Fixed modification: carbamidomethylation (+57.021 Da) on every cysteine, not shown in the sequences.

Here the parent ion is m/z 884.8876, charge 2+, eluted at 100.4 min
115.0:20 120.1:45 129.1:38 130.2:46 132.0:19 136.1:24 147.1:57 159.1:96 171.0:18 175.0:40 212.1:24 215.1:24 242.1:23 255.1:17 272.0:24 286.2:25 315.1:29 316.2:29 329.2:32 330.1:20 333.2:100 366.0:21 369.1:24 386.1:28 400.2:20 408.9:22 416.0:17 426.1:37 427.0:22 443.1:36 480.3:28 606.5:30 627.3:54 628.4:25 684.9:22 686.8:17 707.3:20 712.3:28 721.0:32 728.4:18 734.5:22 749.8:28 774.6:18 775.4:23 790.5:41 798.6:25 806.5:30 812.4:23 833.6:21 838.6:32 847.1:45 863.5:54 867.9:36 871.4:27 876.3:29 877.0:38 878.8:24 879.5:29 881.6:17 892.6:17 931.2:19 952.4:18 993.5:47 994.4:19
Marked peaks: 147.1 (y1 +K), 333.2 (y2 +W), 480.3 (y3 +F), 627.3 (y4 +F), 879.5 (y6 +HD), 993.5 (y7 +N), 721.0 (y11²⁺), 806.5 (y13²⁺ +NG), 272.0 (b2 +(carb)-NN), 329.2 (b3 +G), 386.1 (b4 +G), 443.1 (b5 +G), 129.1 (y1-H2O), 255.1 (b2-NH3), 369.1 (b4-NH3), 426.1 (b5-NH3), 130.2 (a1), 120.1 (imm(F)), 159.1 (imm(W)), 628.4 (y4 M+1), 994.4 (y7 M+1)
Interpretation: (carb)-NNGGGFWNHDFFWK 85%; or anything else 15%
Modified residues: carbamylation on the N-terminus; Elemental formula: C84H101N23O21; Monoisotopic mass: 1767.7542 Da; Mass error: +3.6 ppm; Intensity explained: 44%; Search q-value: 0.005; Neutral mass: 1767.761 Da

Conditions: Species listed for the study: Rhizobium sp. Leaf68 and Sphingomonas sp. Leaf257. The protease used was trypsin. Precursors were fragmented using HCD; instrument: Orbitrap Fusion. Expect fragment mass errors of up to 0.5 m/z.